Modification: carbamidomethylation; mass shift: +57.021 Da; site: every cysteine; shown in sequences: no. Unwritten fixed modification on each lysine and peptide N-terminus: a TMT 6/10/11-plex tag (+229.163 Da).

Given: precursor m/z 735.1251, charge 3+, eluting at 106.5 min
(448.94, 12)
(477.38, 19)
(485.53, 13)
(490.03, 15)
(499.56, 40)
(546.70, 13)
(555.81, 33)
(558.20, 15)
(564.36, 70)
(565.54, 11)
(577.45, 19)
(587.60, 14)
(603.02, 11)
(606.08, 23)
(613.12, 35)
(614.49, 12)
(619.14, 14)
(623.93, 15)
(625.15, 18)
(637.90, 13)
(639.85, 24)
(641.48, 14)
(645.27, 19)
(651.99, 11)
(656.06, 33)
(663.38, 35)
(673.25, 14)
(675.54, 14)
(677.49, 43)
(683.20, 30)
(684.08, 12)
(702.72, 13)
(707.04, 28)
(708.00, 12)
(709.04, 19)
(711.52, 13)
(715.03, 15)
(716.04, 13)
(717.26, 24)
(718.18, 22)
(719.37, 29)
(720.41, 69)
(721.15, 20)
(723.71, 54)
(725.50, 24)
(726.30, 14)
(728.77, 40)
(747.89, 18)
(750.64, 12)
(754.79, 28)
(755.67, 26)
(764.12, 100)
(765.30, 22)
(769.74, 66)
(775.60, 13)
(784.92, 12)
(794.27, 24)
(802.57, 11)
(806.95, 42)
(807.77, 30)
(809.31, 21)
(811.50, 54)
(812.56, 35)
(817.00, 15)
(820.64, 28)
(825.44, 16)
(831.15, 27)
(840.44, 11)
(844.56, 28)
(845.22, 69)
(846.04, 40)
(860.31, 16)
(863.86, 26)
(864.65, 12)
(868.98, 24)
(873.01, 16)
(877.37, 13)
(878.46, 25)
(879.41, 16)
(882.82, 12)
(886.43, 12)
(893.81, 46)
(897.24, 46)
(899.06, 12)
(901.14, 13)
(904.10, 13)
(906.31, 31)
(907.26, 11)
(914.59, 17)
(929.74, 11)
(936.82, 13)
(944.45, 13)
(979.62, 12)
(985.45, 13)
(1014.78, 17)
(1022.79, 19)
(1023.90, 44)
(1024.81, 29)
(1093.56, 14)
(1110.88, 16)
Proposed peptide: KPIVTINTNSISTK
Chance of being right: 0.99
Calculated monoisotopic mass: 2202.3556 Da | Bonds covered: 9 of 13 | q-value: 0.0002 | Protein: Zinc finger MYM-type protein 4 (ZMYM4, Q5VZL5) | Location: 430-443 | Organism: Homo sapiens | Stretches of unproven order: K1-T5
Peaks accounted for: [(764.12, "b10++"), (564.36, "y3"), (720.41, "b9++"), (769.74, "a3"), (677.49, "y4"), (499.56, "b5++"), (613.12, "b7++"), (663.38, "b8++"), (555.81, "b6++"), (820.64, "b11++"), (878.46, "y6"), (477.38, "y2"), (914.59, "b13++"), (1110.88, "b6"), (879.41, "y6 13C"), (1093.56, "y8"), (979.62, "y7 or b5-H2O"), (565.54, "y3 13C")]

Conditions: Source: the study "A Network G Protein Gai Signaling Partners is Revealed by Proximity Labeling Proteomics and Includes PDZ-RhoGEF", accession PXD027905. The sample was taken from Homo sapiens. Peptides were generated by digestion with trypsin. Mass spectrometer: Orbitrap Fusion. Fragmentation method: CID. Low-resolution MS/MS; allow 0.5 m/z on fragment masses.